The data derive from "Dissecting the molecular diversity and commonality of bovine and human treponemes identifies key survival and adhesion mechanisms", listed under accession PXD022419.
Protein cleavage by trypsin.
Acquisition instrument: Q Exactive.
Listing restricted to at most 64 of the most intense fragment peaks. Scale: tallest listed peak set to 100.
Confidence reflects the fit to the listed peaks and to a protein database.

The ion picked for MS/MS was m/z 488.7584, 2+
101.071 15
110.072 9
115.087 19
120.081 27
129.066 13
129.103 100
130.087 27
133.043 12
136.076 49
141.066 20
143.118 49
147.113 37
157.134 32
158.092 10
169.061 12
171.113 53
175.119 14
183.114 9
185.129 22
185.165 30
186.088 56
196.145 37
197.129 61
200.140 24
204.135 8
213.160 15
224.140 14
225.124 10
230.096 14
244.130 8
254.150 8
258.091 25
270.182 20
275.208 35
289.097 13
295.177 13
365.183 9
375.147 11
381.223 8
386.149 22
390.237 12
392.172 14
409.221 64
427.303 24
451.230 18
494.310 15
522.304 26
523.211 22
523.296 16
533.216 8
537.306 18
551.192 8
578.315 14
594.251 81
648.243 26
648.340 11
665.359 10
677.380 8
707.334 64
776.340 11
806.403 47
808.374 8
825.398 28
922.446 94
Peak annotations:
175.119,y1 +R
392.172,y3 +GC[+57.0215]
523.211,y4 +M
594.251,y5 +A
707.334,y6 +L
806.403,y7 +V
171.113,b2 +AV
270.182,b3 +V
158.092,y1-NH3
375.147,y3-NH3
143.118,a2
133.043,Imm-C(cam)
Top hit: AVVLAMGC[+57.0215]R [secure, 99%]
Monoisotopic mass: 975.4994 Da | Mass error: +2.9 ppm | Bonds covered: 6 of 8 | Order taken from the database: A1-V2, G7-C8
Probable co-eluting peptide: QLANLPC[+57.0215]QFDKK (3+), giving y1 147.113, y2 275.208, y3 390.237, y4 537.306, y5 665.359, y6 825.398, y7 922.446